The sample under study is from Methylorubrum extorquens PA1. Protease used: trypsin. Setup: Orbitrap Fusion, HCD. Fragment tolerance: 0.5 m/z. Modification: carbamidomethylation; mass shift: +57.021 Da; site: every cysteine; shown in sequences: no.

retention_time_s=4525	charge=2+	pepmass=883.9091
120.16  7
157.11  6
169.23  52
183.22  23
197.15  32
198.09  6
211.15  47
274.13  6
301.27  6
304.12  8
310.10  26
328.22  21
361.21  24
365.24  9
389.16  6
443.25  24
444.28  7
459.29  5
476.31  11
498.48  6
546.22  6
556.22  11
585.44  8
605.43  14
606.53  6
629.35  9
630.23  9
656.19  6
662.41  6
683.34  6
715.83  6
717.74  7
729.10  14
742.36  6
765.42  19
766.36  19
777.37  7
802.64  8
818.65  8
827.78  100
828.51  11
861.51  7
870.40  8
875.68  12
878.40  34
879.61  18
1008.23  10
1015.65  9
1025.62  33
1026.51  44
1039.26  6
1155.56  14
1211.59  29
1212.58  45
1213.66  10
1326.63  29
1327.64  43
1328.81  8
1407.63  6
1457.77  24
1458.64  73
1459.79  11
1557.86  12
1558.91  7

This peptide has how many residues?
The peptide is 15 residues long.

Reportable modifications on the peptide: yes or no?
Nope.

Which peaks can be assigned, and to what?
ion	m/z
Imm-F	120.16
y1-H2O	157.11
a2	183.22
b2	211.15
y2	274.13
b3	310.10
y3	361.21
y4-NH3	459.29
y4	476.31
b5	556.22
a6	585.44
y5	605.43
b7	742.36
y6	765.42
y14-H2O++	818.65
y14++	827.78
y7	878.40
y8	1025.62
y10	1211.59
y11	1326.63
y12	1457.77

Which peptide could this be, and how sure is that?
{"IPVMDGEFLCEDSVR": 0.99}